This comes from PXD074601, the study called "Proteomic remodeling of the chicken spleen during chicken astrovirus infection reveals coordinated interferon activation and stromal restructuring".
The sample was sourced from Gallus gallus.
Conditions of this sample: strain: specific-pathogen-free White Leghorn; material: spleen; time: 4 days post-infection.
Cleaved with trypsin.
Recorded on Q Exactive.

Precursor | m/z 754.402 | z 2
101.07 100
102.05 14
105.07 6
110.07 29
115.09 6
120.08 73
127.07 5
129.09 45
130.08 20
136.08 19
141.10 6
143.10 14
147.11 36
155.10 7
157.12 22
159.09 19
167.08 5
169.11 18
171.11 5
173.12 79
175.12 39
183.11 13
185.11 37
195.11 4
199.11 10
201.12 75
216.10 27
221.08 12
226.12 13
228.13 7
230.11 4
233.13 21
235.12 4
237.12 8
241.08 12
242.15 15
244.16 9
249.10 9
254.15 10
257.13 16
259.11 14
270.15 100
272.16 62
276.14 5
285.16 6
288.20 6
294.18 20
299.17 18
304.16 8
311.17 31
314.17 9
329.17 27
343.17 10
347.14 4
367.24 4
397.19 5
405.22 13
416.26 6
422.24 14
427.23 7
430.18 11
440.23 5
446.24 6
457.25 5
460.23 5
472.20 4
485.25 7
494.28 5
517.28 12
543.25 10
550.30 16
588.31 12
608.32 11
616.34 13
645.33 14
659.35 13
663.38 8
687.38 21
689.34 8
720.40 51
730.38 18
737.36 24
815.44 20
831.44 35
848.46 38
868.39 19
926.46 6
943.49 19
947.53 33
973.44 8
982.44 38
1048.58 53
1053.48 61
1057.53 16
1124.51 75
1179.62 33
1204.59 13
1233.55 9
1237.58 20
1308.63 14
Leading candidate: LSQMTVQGLQQFK
Conf.: almost certain, 99%
Formula: C66H110N18O20S
Calculated monoisotopic mass: 1506.7864 Da
Explained intensity: 30%
Bonds covered: 9 of 12
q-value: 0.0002
Source protein: Translocation protein SEC63 homolog (SEC63, A0A8V0YP44)
Neutral mass: 1506.789 Da
Order not shown by the fragments: L1-Q3, F12-K13
Annotation: 101.07 = imm. Q, 120.08 = imm. F, 1048.58 = y9, 720.40 = y6, 848.46 = y7, 831.44 = y7-NH3, 1179.62 = y10, 947.53 = y8, 311.17 = b3-H2O, 294.18 = y2, 299.17 = int(QGL), 550.30 = y4, 422.24 = y3, 645.33 = y11-H2O²⁺, 405.22 = y3-NH3, 183.11 = b2-H2O, 517.28 = int(LQQF), 543.25 = b5-H2O, 689.34 = y12-NH3²⁺, 663.38 = y5, 427.23 = int(QGLQ), 285.16 = int(VQG), 460.23 = b4, 347.14 = int(SQM)